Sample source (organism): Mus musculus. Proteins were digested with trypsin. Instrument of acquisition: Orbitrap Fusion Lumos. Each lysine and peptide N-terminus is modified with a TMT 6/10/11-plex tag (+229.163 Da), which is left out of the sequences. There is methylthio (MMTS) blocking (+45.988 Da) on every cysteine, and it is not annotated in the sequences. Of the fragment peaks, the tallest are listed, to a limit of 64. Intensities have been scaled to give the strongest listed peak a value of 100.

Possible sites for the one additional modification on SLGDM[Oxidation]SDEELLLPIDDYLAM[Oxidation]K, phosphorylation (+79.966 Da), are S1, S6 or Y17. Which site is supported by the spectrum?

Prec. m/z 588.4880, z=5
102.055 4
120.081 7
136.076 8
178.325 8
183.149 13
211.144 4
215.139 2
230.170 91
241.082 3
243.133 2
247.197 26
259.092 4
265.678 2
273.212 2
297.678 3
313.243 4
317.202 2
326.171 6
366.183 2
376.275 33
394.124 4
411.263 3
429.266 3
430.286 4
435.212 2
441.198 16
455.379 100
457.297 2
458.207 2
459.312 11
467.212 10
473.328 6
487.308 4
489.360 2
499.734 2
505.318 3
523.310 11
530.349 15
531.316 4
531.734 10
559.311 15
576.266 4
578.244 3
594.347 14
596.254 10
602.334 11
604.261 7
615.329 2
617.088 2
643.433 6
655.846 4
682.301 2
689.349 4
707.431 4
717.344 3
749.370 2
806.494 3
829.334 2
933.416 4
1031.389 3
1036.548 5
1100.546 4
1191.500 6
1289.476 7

S6 carries the modification: SLGDM[Oxidation]S[Phospho]DEELLLPIDDYLAM[Oxidation]K. Supporting ion data: b2 at 430.286, b3 at 487.308 and b4 at 602.334. Fit: S6, not S1. y9^2 at 655.846, y7 at 1100.546 and b9 at 1289.476 will fit S6 but will not fit Y17.

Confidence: 0.99
Explained peaks: 230.170 tag ion | 376.275 y1 | 441.198 internal-PIDD | 530.349 y3-CH4SO | 594.347 y3 | 459.312 a3 | 523.310 y2 | 602.334 b4 | 136.076 imm. Y | 604.261 internal-PIDDY | 1289.476 b9 | 326.171 internal-PID | 1191.500 b9-H3PO4 | 643.433 y4-CH4SO | 1036.548 y7-CH4SO | 1100.546 y7 | 487.308 b3 | 102.055 imm. E | 707.431 y4 | 655.846 y9^2 | 430.286 b2 | 394.124 internal-DDY | 933.416 b7-H3PO4 | 297.678 y3^2 | 806.494 y5-CH4SO | 717.344 internal-PIDDYL | 1031.389 b7 | 317.202 b1 | 749.370 b5 | 265.678 y3-CH4SO^2